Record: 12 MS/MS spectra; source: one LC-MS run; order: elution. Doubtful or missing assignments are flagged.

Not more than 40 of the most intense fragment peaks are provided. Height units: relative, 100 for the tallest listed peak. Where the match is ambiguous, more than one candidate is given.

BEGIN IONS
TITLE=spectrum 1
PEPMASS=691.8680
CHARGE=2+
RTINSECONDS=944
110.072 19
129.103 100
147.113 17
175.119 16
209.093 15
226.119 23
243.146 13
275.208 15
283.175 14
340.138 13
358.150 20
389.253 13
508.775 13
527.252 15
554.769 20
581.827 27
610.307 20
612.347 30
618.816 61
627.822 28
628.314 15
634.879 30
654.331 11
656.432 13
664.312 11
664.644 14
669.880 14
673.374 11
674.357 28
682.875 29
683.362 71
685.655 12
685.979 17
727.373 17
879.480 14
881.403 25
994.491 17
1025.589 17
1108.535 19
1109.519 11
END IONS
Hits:
1) GYHHRTEINKK (prob. 85%)
2) GYHHRTELNKK (prob. 10%)
Mass error: -0.0 ppm | Measured neutral mass: 1381.721 Da
Assignments for the leading candidate: 147.113 (y1), 275.208 (y2), 389.253 (y3), 1025.589 (y8), 581.827 (y9(2+)), 358.150 (b3), 881.403 (b7), 994.491 (b8), 1108.535 (b9), 554.769 (b9(2+)), 618.816 (b10(2+)), 129.103 (y1-H2O), 340.138 (b3-H2O), 610.307 (b10-NH3(2+)), 683.362 (prec-NH3(2+)), 243.146 (internal NK), 110.072 (Imm-H)

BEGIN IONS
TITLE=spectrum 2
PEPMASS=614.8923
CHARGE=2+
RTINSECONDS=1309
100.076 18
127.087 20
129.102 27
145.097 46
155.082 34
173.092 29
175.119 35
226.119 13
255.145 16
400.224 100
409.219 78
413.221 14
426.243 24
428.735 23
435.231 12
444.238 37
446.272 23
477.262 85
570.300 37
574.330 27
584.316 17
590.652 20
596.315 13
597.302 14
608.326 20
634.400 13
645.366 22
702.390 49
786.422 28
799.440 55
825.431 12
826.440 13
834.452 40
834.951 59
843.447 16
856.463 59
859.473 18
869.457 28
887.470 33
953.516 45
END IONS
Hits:
1) AGPIKKPPPPVK (prob. 60%)
Measured neutral mass: 1227.770 Da
Assignments: 634.400 (y6), 226.119 (b3), 129.102 (y1-H2O)
Probable co-eluting peptide: ATGGNRTKTPGPGAQSALR/3 at m/z 614.00, with 173.092 (b2), 175.119 (y1), 446.272 (y4), 574.330 (y5), 645.366 (y6), 702.390 (y7), 786.422 (b8), 799.440 (y8), 856.463 (y9), 887.470 (b9), 953.516 (y10)

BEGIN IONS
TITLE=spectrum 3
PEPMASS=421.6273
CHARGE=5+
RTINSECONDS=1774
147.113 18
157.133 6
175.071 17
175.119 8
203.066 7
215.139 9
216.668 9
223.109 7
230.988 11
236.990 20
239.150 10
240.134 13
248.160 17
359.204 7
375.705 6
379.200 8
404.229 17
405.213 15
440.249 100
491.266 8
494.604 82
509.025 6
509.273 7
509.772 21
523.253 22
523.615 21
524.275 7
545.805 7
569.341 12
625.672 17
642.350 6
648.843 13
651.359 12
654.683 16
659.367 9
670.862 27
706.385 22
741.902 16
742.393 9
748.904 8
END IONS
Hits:
1) AASTARHLYLRGGAGVGSMTK (prob. 90%)
Mass error: -0.3 ppm | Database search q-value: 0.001 | Measured neutral mass: 2103.100 Da
Assignments: 147.113 (y1), 248.160 (y2), 379.200 (y3), 523.253 (y5), 648.843 (y13(2+)), 625.672 (y18(3+)), 654.683 (y19(3+)), 741.902 (b15(2+))

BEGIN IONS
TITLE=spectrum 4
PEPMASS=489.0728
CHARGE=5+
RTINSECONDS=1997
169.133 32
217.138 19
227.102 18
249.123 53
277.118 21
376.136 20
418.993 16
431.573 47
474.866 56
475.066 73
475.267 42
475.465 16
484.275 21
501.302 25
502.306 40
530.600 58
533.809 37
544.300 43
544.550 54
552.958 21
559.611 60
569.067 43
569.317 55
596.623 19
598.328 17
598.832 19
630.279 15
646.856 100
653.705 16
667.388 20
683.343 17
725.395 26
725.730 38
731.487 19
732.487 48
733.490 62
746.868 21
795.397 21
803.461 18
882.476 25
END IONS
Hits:
1) APVSQPRVDAKPEVQSQPPRVR (prob. 90%)
Mass error: -0.9 ppm | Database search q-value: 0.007 | Measured neutral mass: 2440.328 Da
Assignments: 484.275 (y8(2+)), 533.809 (y9(2+)), 598.328 (y10(2+)), 646.856 (y11(2+)), 431.573 (y11(3+)), 569.317 (y15(3+)), 653.705 (y17(3+)), 725.395 (y19(3+)), 474.866 (y21(5+)), 475.267 (y8-H2O(2+)), 667.388 (internal PRVDAK), 475.066 (y21(5+) M+1), 598.832 (y10(2+) M+1), 725.730 (y19(3+) M+1)

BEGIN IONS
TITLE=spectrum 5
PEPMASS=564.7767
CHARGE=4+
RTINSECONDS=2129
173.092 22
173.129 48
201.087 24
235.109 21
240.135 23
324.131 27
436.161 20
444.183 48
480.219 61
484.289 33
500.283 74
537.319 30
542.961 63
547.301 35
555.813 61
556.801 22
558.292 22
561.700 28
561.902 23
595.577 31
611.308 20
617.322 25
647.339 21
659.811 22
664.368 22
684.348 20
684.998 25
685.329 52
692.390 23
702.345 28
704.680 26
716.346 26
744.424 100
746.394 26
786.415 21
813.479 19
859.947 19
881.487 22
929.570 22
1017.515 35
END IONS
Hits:
1) GSDFMFGEKAPAHHPAAVSTAK (prob. 90%)
Mass error: -0.7 ppm | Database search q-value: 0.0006 | Measured neutral mass: 2255.078 Da
Assignments: 744.424 (y8), 881.487 (y9), 786.415 (y16(2+)), 859.947 (y17(2+)), 617.322 (y18(3+)), 704.680 (y20(3+))

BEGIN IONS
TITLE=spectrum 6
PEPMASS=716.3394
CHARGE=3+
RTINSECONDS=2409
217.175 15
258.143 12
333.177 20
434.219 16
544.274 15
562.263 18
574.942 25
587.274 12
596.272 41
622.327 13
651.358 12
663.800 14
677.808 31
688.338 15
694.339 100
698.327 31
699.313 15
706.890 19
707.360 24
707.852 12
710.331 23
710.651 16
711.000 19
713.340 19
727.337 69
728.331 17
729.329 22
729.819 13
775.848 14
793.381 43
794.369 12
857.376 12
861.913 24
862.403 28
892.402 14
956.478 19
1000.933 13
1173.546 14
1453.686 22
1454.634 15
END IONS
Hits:
1) (-17.03)-QALEHKDRDDYVPYTGEK (prob. 90%)
Mass error: -0.2 ppm | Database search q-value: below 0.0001 | Measured neutral mass: 2145.996 Da
Assignments: 333.177 (y3), 434.219 (y4), 694.339 (y6), 956.478 (y8), 729.329 (y12(2+)), 793.381 (y13(2+)), 861.913 (y14(2+)), 562.263 (b5), 596.272 (b10(2+)), 677.808 (b11(2+)), 1453.686 (b12), 727.337 (b12(2+)), 258.143 (y2-H2O), 1173.546 (b10-H2O), 587.274 (b10-H2O(2+)), 710.331 (prec-H2O(3+)), 710.651 (prec-NH3(3+))

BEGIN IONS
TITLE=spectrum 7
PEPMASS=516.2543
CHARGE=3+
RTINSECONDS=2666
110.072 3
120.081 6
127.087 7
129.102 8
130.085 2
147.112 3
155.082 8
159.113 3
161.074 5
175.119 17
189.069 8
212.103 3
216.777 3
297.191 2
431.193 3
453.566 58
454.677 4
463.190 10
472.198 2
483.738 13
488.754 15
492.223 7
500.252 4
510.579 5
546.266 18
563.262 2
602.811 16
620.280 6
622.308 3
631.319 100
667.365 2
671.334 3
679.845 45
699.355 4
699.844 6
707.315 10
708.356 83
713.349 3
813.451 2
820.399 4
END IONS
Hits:
1) MGPGIDRISGAGMER (prob. 99%)
Mass error: +1.2 ppm | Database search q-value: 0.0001 | Measured neutral mass: 1545.741 Da
Assignments: 175.119 (y1), 492.223 (y4), 563.262 (y5), 620.280 (y6), 707.315 (y7), 820.399 (y8), 488.754 (y9(2+)), 546.266 (y10(2+)), 602.811 (y11(2+)), 631.319 (y12(2+)), 679.845 (y13(2+)), 453.566 (y13(3+)), 708.356 (y14(2+)), 189.069 (b2), 671.334 (y13-NH3(2+)), 699.355 (y14-H2O(2+)), 699.844 (y14-NH3(2+)), 161.074 (a2), 510.579 (prec-NH3(3+)), 127.087 (internal GP-CO), 155.082 (internal GP), 212.103 (internal GPG)

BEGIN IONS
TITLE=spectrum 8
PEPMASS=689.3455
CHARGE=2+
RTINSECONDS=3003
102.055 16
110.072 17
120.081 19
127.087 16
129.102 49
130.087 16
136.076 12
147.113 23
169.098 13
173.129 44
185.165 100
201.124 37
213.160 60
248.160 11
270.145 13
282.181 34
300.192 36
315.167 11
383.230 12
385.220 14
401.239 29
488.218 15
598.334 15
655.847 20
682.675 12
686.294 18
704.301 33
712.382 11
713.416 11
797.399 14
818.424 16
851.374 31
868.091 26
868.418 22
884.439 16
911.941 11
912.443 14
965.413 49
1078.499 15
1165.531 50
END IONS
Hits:
1) VLSLNFSECHTK (prob. 99%)
Mass error: +0.4 ppm | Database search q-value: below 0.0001 | Measured neutral mass: 1376.676 Da
Assignments: 147.113 (y1), 248.160 (y2), 385.220 (y3), 704.301 (y6), 851.374 (y7), 965.413 (y8), 1078.499 (y9), 1165.531 (y10), 213.160 (b2), 300.192 (b3), 129.102 (y1-H2O), 130.087 (y1-NH3), 686.294 (y6-H2O), 282.181 (b3-H2O), 185.165 (a2), 173.129 (internal LS-CO), 201.124 (internal LS), 315.167 (internal SLN), 102.055 (Imm-E), 110.072 (Imm-H), 120.081 (Imm-F)

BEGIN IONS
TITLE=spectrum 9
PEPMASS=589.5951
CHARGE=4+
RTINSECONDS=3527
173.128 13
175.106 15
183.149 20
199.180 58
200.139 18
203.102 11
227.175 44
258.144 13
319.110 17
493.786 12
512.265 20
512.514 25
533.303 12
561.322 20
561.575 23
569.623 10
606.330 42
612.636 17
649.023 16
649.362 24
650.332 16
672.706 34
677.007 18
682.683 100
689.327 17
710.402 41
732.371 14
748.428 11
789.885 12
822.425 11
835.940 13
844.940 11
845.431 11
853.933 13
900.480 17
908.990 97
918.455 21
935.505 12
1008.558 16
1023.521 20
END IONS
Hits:
1) ILIAKPIMFRGEVRLNVEEK (prob. 90%)
Mass error: +0.2 ppm | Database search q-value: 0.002 | Measured neutral mass: 2354.351 Da
Assignments: 203.102 (y3(2+)), 493.786 (y8(2+)), 908.990 (y15(2+)), 606.330 (y15(3+)), 649.023 (y16(3+)), 1008.558 (y17(2+)), 672.706 (y17(3+)), 710.402 (y18(3+)), 561.322 (y19(4+)), 227.175 (b2), 258.144 (y2-H2O), 900.480 (y15-NH3(2+)), 199.180 (a2), 200.139 (internal AK), 561.575 (y19(4+) M+1), 649.362 (y16(3+) M+1)

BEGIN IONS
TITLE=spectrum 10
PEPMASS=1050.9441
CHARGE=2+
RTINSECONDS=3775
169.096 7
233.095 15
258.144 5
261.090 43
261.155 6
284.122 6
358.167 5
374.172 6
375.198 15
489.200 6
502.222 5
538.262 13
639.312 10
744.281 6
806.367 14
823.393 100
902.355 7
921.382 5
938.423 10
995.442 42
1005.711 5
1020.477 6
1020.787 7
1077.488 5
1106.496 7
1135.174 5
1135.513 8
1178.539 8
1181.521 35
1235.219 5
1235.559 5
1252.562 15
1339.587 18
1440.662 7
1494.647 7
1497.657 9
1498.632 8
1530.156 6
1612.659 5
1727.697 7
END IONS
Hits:
1) MEIDDGTSAWGDPSTYNNK (prob. 99%)
Mass error: -0.3 ppm | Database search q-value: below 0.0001 | Measured neutral mass: 2099.874 Da
Assignments: 261.155 (y2), 375.198 (y3), 538.262 (y4), 639.312 (y5), 823.393 (y7), 938.423 (y8), 995.442 (y9), 1181.521 (y10), 1252.562 (y11), 1339.587 (y12), 1497.657 (y14), 1727.697 (y16), 261.090 (b2), 374.172 (b3), 489.200 (b4), 358.167 (y3-NH3), 806.367 (y7-NH3), 921.382 (y8-NH3), 744.281 (b7-H2O), 902.355 (b9-H2O), 233.095 (a2)

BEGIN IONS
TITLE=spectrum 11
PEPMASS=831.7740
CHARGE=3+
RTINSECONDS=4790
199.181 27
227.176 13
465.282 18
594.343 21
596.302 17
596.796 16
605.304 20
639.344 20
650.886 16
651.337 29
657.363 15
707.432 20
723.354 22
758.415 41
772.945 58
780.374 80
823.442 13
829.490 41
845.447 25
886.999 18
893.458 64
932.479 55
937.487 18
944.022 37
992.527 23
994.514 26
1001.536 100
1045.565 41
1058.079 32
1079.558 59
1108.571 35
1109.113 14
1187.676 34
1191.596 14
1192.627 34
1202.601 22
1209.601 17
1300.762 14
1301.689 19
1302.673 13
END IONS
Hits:
1) VGVNSTVTTTAGNVISVIGSTETTGK (prob. 90%)
Mass error: +1.3 ppm | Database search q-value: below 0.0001 | Measured neutral mass: 2492.300 Da
Assignments: 723.354 (y7), 780.374 (y8), 893.458 (y9), 992.527 (y10), 1079.558 (y11), 657.363 (b7), 1202.601 (b13), 639.344 (b7-H2O)

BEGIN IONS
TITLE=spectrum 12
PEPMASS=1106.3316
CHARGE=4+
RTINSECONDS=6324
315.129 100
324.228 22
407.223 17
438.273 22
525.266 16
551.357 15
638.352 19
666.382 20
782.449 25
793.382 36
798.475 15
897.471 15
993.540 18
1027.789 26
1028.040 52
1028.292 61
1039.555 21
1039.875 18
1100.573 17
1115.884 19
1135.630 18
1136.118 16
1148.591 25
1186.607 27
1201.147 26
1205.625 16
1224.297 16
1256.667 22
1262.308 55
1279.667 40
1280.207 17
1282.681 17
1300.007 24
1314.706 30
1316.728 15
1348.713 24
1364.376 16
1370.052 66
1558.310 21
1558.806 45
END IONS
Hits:
1) NAEPLINLDVNNPDFKAGVMALANLLQIQRHDDYLVM(+15.99)LK (prob. 90%)
Mass error: +2.2 ppm | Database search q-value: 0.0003 | Measured neutral mass: 4421.297 Da
Assignments: 782.449 (y6), 897.471 (y7), 1135.630 (y19(2+)), 1201.147 (y20(2+)), 1314.706 (y23(2+)), 1558.310 (y27(2+)), 1186.607 (y31(3+)), 1224.297 (y32(3+)), 1262.308 (y33(3+)), 1300.007 (y34(3+)), 1370.052 (y36(3+)), 1027.789 (y36(4+)), 315.129 (b3), 525.266 (b5), 638.352 (b6), 324.228 (internal PLI), 438.273 (internal PLIN), 551.357 (internal PLINL), 666.382 (internal PLINLD), 1028.040 (y36(4+) M+1), 1028.292 (y36(4+) M+2), 1558.806 (y27(2+) M+1)

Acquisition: In terms of species, the sample is from Mus musculus. The study asks which proteins bind ARAF in NRAS-mutated mouse melanoma cells. Endogenous ARAF was immunoprecipitated from ARAF-only cells (BRAF and CRAF double knockout, 5 replicates) and from control cells with shRNA knockdown of ARAF (4 replicates). The immune complexes were compared by label-free quantitative LC-MS/MS. NP40 lysis; anti-ARAF immunoprecipitation with protein-A magnetic beads; on-bead trypsin/LysC digestion; C18 StageTip desalting; nanoLC on a 50 cm C18 column; Q Exactive HF-X, data-dependent top-20 HCD, label-free. Sample conditions: strain: NRAS-mutated mouse melanoma cells; material: cultured melanoma cells; medium: HAM F-12 with 10% fetal bovine serum; extract: anti-ARAF immunoprecipitation, on-bead tryptic digest. The digest was prepared with trypsin. Instrument = Q Exactive HF-X; fragmentation = HCD.